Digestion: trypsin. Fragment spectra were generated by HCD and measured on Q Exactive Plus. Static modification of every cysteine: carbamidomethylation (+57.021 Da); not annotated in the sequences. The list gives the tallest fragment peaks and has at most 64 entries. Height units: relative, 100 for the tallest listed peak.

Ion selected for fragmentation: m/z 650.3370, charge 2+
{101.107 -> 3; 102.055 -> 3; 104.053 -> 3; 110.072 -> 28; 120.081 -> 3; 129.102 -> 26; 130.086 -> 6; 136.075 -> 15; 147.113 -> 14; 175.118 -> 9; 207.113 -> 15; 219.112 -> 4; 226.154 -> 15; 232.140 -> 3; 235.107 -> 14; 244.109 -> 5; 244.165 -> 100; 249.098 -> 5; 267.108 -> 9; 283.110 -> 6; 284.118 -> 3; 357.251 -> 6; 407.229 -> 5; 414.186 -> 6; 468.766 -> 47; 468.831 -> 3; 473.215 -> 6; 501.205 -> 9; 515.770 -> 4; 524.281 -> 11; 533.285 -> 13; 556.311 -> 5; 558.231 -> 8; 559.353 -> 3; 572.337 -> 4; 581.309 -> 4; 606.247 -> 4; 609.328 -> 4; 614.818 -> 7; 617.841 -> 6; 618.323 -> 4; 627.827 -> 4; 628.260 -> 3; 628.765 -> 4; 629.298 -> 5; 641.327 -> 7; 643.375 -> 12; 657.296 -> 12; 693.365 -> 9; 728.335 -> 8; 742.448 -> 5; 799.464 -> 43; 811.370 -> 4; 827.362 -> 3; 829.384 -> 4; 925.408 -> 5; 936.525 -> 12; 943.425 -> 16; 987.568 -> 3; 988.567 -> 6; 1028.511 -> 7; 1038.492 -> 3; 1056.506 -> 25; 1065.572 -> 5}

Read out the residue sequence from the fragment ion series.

For precursor m/z 650.3370 and charge 2+: neutral mass 1298.659 Da.

Stepping through the y ions from the C-terminus, beginning from water plus a proton (19.018):
y1 147.113: +128.095 = K
y2 244.165: +97.052 = P
y3 357.251: +113.086 = L/I
y5 572.337: +215.086 = a mass that would fit N + T, or Q + S
y6 643.375: +71.038 = A
y7 742.448: +99.073 = V
y8 799.464: +57.016 = G
y9 936.525: +137.061 = H
y10 1065.572: +129.047 = E
MH+ - last y ion: 234.09 = a mass that would fit A + Y, or F + S, or H + P

b series, reading in from the N-terminus, initial value a proton (1.007):
b2 235.107: +234.100 = a mass that would fit A + Y, or F + S, or H + P
b4 501.205: +266.098 = a mass that would fit E + H
b5 558.231: +57.026 = G
b6 657.296: +99.065 = V
b7 728.335: +71.039 = A
b8 829.384: +101.049 = T
b9 943.425: +114.041 = N
b10 1056.506: +113.081 = L/I
Going from the last b ion to the whole peptide (MH+ minus water): 225.15 = a mass that would fit K + P

So far the sequence reads (234.100 Da)EHGVATNLPK, with masses in place of the unread parts. I and L are not distinguished.

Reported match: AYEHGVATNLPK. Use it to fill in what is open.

Gap 234.100 -> AY (234.100)
Its calculated mass is 1298.662 Da, and the precursor gives 1298.659.

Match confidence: firm
Ions assigned: 101.107: imm(K) | 102.055: imm(E) | 110.072: imm(H) | 129.102: y1-H2O | 130.086: y1-NH3 | 136.075: imm(Y) | 147.113: y1 | 207.113: a2 | 226.154: y2-H2O | 235.107: b2 | 244.165: y2 | 249.098: EH-H2O internal | 267.108: EH internal | 357.251: y3 | 468.766: y9 2+ | 473.215: a4 | 501.205: b4 | 524.281: y10-H2O 2+ | 533.285: y10 2+ | 558.231: b5 | 572.337: y5 | 614.818: y11 2+ | 629.298: a6 | 641.327: precursor-H2O 2+ | 643.375: y6 | 657.296: b6 | 728.335: b7 | 742.448: y7 | 799.464: y8 | 811.370: b8-H2O | 829.384: b8 | 925.408: b9-H2O | 936.525: y9 | 943.425: b9 | 1028.511: a10 | 1038.492: b10-H2O | 1056.506: b10 | 1065.572: y10